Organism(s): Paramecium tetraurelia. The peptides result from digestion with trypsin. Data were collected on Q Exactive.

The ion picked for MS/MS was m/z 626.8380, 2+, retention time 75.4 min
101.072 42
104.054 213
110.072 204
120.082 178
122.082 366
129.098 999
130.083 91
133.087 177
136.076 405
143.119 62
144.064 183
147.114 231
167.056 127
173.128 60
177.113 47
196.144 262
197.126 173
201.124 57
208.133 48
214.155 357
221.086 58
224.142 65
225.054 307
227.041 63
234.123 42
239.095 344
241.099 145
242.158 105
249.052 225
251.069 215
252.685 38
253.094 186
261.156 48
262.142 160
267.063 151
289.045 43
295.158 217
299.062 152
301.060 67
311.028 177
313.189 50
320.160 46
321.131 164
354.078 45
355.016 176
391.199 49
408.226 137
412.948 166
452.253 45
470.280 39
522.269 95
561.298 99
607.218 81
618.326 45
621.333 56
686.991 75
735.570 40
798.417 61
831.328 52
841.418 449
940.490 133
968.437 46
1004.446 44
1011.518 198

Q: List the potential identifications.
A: QIAVGYVNFNK (prob. 99%)

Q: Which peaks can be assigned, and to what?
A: 147.114 -> y1; 261.156 -> y2; 408.226 -> y3; 522.269 -> y4; 621.333 -> y5; 841.418 -> y7; 940.490 -> y8; 1011.518 -> y9; 313.189 -> b3; 391.199 -> y3-NH3; 224.142 -> b2-H2O; 452.253 -> b5-NH3; 101.072 -> a1; 214.155 -> a2; 618.326 -> parent-NH3++; 320.160 -> internal VGY; 120.082 -> Imm-F; 136.076 -> Imm-Y

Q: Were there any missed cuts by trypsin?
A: It has none.